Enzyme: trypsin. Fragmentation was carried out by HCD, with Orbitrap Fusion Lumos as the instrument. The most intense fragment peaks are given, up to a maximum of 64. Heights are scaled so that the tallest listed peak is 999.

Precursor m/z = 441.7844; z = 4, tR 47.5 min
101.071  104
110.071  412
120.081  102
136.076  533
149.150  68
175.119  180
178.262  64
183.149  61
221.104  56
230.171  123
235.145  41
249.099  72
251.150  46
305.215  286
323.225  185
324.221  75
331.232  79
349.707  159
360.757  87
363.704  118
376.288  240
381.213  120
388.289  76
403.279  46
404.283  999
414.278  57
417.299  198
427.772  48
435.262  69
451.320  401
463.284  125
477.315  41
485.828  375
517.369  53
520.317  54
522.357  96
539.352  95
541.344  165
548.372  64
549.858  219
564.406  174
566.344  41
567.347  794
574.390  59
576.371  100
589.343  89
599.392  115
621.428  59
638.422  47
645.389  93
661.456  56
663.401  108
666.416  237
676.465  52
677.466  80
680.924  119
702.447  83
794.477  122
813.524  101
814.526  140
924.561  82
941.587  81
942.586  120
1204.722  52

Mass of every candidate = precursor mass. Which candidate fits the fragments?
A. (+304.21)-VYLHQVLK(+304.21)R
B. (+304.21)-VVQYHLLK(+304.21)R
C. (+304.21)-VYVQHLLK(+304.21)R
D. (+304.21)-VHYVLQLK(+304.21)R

Result: C, (+304.21)-VYVQHLLK(+304.21)R.

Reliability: 0.99
Fragment annotation:
- y1, 175.12
- y3(2+), 360.76
- y4(2+), 417.30
- y5(2+), 485.83
- y5(3+), 324.22
- y6(2+), 549.86
- y7(2+), 599.39
- y8(2+), 680.92
- b1, 404.28
- b2, 567.35
- b3, 666.42
- b4, 794.48
- y5-17(2+), 477.32
- y6-17(2+), 541.34
- a1, 376.29
- a2, 539.35
- a3, 638.42
- int(HL), 251.15
- Imm-Q, 101.07
- Imm-H, 110.07
- Imm-Y, 136.08
- tag ion, 305.22